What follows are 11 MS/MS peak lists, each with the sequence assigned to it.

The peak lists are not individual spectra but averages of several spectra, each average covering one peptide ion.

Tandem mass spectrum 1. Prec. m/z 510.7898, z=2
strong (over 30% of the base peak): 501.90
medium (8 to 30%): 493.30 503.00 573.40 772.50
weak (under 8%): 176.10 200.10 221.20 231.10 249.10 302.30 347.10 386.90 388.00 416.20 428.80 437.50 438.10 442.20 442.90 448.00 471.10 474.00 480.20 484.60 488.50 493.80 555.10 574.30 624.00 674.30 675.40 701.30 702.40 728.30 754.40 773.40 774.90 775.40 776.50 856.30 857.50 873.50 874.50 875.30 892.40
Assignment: FTAKPETVK [very strong]
PTMs: none
Matched intensity: 64%
Bond coverage: 6 of 8
Taxon: Escherichia coli
Residues the ladder does not order: F1-T2, P5-E6
Peaks accounted for:
a_2	221.20
b_2-H2O	231.10
y_3	347.10
y_7++	386.90
precursor-H2O++	501.90
y_5	573.40
y_5 iso1	574.30
b_6	674.30
b_6 iso1	675.40
y_6	701.30
y_6 iso1	702.40
y_7	772.50
y_7 iso1	773.40
b_7	775.40
b_7 iso1	776.50
b_8	874.50

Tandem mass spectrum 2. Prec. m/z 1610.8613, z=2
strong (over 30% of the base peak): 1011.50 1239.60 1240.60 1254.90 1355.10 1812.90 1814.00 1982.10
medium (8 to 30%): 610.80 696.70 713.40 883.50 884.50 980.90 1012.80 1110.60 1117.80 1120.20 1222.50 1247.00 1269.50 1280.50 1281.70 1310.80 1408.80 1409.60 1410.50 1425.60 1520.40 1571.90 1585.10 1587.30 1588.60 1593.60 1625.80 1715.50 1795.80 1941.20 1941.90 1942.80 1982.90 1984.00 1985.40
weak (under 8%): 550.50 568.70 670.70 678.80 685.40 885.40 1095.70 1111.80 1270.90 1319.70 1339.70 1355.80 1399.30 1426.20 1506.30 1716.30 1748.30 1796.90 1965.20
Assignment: FSHLVEPGLNWKPTFIDEVKPVNVEAVR [strong]
PTMs: none
Matched intensity: 60%
Bond coverage: 10 of 27
Taxon: Escherichia coli
Residues the ladder does not order: F1-H3, L4-V5, P7-W11, P13-I16, P21-R28
Peaks accounted for:
a_6	685.40
b_6	713.40
y_8	883.50
y_9	1011.50
y_10	1110.60
y_11	1239.60
y_11 iso1	1240.60
y_22++	1254.90
b_11	1280.50
b_11 iso1	1281.70
y_23++	1319.70
y_12	1355.10
b_12	1408.80
y_25++	1425.60
y_16	1812.90
y_16 iso1	1814.00
y_17	1941.20
b_17-NH3	1965.20
b_17	1982.10
b_17 iso1	1982.90

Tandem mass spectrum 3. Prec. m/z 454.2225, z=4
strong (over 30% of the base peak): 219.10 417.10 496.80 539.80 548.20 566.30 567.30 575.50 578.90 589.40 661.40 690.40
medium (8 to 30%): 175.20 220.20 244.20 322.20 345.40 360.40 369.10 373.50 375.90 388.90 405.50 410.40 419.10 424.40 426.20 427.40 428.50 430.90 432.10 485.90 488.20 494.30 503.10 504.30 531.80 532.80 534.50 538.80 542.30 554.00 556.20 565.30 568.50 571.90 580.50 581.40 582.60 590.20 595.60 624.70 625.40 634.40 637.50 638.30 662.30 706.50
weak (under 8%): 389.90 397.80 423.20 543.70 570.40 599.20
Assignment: GDAAHEAAVAANVAMLM(+15.99)R [strong] or GDAAHEAAVAANVAM(+15.99)LMR [very weak]
PTMs: oxidation on M17
Matched intensity: 32%
Bond coverage: 8 of 17
Taxon: Escherichia coli
Residues the ladder does not order: G1-A3, A4-V9, A10-N12
Peaks accounted for for the first candidate:
y_1	175.20
b_3	244.20
y_2	322.20
y_9++	496.80
b_12++	539.80
y_4	566.30
y_4 iso1	567.30
b_13++	589.40
y_5	637.50
b_15++	690.40

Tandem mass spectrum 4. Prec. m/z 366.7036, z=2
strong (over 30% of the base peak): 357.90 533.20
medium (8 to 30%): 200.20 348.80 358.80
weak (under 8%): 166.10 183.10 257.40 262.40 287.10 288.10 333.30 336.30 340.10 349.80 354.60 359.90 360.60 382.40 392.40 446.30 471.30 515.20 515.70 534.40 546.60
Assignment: AQSLASR [strong]
PTMs: none
Matched intensity: 73%
Bond coverage: 3 of 6
Taxon: Escherichia coli
Residues the ladder does not order: A1-Q2, A5-R7
Peaks accounted for:
b_2-NH3	183.10
b_2	200.20
b_3	287.10
y_3	333.30
precursor-H2O++	357.90
y_4	446.30
y_5-H2O	515.20
y_5	533.20

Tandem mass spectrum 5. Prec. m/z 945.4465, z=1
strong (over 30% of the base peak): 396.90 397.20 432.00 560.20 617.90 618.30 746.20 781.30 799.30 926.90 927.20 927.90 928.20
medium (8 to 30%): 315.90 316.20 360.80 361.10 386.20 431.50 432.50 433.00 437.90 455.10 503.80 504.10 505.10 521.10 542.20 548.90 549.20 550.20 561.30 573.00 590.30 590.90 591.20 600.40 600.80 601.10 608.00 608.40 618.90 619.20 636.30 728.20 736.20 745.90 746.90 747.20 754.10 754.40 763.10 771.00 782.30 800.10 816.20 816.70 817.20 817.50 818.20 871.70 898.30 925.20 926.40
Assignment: AGAWYSYK [very strong]
PTMs: none
Matched intensity: 42%
Bond coverage: 6 of 7
Taxon: Escherichia coli
Residues the ladder does not order: A1-G2
Peaks accounted for:
b_4	386.20
y_3	397.20
y_4-H2O	542.20
b_5	549.20
b_5 iso1	550.20
y_4	560.20
y_4 iso1	561.30
b_6-H2O	618.30
b_6	636.30
y_5	746.20
b_7-H2O	781.30
b_7-H2O iso1	782.30
b_7	799.30
y_6	817.20
precursor-H2O	927.20

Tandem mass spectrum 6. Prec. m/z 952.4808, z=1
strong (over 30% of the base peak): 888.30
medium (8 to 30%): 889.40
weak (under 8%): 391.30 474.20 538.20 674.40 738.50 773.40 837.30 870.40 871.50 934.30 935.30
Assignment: DVSIM(+15.99)PFK [strong]
PTMs: oxidation on M5
Matched intensity: 2%
Bond coverage: 1 of 7
Taxon: Escherichia coli
Residues the ladder does not order: D1-I4, M5-K8
Peaks accounted for:
y_4	538.20

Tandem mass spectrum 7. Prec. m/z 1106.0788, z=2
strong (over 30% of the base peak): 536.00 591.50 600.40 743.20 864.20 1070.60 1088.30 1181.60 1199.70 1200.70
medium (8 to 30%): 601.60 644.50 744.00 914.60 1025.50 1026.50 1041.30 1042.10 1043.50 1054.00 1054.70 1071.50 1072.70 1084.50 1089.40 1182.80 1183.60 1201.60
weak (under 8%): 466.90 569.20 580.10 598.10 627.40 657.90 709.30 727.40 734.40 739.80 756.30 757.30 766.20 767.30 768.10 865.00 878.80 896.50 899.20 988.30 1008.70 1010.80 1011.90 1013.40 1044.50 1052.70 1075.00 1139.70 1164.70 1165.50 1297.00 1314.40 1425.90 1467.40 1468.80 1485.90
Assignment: ELLEIEGLDEPTVEALRER [strong]
PTMs: none
Matched intensity: 54%
Bond coverage: 6 of 18
Taxon: Escherichia coli
Residues the ladder does not order: E1-E4, I5-E6, G7-L8, P11-E14, A15-R19
Peaks accounted for:
y_9++	536.00
y_10-H2O++	591.50
y_10++	600.40
y_5-NH3	627.40
y_5	644.50
y_11++	657.90
b_6-H2O	709.30
b_6	727.40
y_13++	743.20
y_15++	864.20
y_9-H2O	1052.70
y_9	1070.60
y_9 iso1	1071.50
y_10	1199.70
y_10 iso1	1200.70

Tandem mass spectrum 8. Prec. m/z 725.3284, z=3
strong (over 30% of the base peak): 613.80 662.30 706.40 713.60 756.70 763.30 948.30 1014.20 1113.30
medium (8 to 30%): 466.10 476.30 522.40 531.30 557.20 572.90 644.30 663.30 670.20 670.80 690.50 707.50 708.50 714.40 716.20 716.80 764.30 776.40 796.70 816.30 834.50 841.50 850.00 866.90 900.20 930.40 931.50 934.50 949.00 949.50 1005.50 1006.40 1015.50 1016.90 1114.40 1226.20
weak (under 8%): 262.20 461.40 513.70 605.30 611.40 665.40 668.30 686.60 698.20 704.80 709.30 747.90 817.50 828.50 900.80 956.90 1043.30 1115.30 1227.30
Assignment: C(+39.99)GHDLFDGEVINATGETLDK [very strong]
PTMs: cyclised carbamidomethylation on C1
Matched intensity: 61%
Bond coverage: 10 of 19
Taxon: Escherichia coli
Residues the ladder does not order: C1-E9, D19-K20
Peaks accounted for:
y_2	262.20
y_4	476.30
y_10-H2O++	522.40
y_10++	531.30
b_10++	557.20
y_5	605.30
b_11++	613.80
y_6-H2O	644.30
y_6	662.30
y_6 iso1	663.30
b_12++	670.80
b_13++	706.40
b_14-H2O++	747.90
b_14++	756.70
y_7	763.30
y_7 iso1	764.30
b_15-H2O++	776.40
y_8-H2O	816.30
y_8	834.50
b_16++	850.00
b_17++	900.20
y_9-H2O	930.40
y_9-H2O iso1	931.50
y_9	948.30
b_18++	956.90
b_19-H2O++	1005.50
b_9	1014.20
b_10	1113.30
b_10 iso1	1114.40

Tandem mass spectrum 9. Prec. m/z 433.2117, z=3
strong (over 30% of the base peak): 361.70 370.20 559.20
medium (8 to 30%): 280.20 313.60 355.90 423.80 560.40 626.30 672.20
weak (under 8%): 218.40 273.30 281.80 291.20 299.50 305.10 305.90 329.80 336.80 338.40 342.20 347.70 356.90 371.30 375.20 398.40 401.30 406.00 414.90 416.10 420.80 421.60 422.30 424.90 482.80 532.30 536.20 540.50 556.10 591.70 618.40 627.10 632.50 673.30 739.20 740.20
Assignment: GHVM(+15.99)NALPEDAK [strong]
PTMs: oxidation on M4
Matched intensity: 63%
Bond coverage: 2 of 11
Taxon: Escherichia coli
Residues the ladder does not order: G1-A6, P8-K12
Peaks accounted for:
y_5++	280.20
b_6++	313.60
b_7++	370.20
y_5	559.20
b_6	626.30
y_6	672.20
y_6 iso1	673.30
b_7	739.20
b_7 iso1	740.20

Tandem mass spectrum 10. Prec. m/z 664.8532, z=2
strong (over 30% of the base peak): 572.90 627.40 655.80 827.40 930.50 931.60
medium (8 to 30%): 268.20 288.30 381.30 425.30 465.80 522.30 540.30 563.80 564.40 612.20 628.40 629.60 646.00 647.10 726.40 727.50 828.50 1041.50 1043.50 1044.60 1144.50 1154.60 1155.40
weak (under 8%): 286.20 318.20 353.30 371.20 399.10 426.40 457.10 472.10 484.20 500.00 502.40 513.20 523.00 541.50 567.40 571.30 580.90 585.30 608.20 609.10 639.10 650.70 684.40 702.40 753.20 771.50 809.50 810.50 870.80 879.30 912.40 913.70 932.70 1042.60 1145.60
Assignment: ALTICTVSDHIR [very strong]
PTMs: none
Matched intensity: 82%
Bond coverage: 10 of 11
Taxon: Escherichia coli
Residues the ladder does not order: A1-L2
Peaks accounted for:
b_3-H2O	268.20
b_3	286.20
y_2	288.30
a_4	371.20
b_4-H2O	381.30
y_3	425.30
y_3 iso1	426.40
y_8++	465.80
b_5-H2O	484.20
b_5	502.40
y_4-H2O or y_9++	522.30
y_4	540.30
y_10-H2O++	563.80
y_10++	572.90
b_6-H2O	585.30
y_5	627.40
y_5 iso1	628.40
precursor-H2O++	655.80
b_7-H2O	684.40
b_7	702.40
y_6	726.40
y_6 iso1	727.50
b_8-H2O	771.50
y_7-H2O	809.50
y_7-NH3	810.50
y_7	827.40
y_7 iso1	828.50
y_8-H2O	912.40
y_8	930.50
y_8 iso1	931.60
b_10	1041.50
b_10 iso1	1042.60
y_9	1043.50
y_9 iso1	1044.60
y_10	1144.50
y_10 iso1	1145.60
b_11	1154.60

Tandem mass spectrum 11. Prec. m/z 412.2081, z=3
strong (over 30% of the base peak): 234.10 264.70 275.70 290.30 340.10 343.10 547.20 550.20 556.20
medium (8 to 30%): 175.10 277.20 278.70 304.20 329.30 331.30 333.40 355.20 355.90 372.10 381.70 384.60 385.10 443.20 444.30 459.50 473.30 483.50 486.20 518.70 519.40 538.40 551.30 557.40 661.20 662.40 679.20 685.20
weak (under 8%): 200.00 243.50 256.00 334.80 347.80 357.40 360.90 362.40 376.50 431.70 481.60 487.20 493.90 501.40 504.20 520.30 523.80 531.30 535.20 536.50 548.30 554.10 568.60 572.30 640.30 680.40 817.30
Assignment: AKGDALEM(+15.99)LDR [very strong]
PTMs: oxidation on M8
Matched intensity: 49%
Bond coverage: 7 of 10
Taxon: Escherichia coli
Residues the ladder does not order: A1-K2, G3-D4, M8-L9
Peaks accounted for:
y_1	175.10
b_2	200.00
y_4++	275.70
b_6++	278.70
y_5++	340.10
b_7++	343.10
b_4	372.10
y_3-H2O	385.10
b_5	443.20
b_5 iso1	444.30
b_9++	473.30
y_9++	518.70
y_4	550.20
y_4 iso1	551.30
b_6	556.20
y_5-H2O	661.20
y_5	679.20
b_7	685.20

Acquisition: Sample source (organism): Escherichia coli. Fragmentation: CID. Fragment tolerance: 0.5 m/z.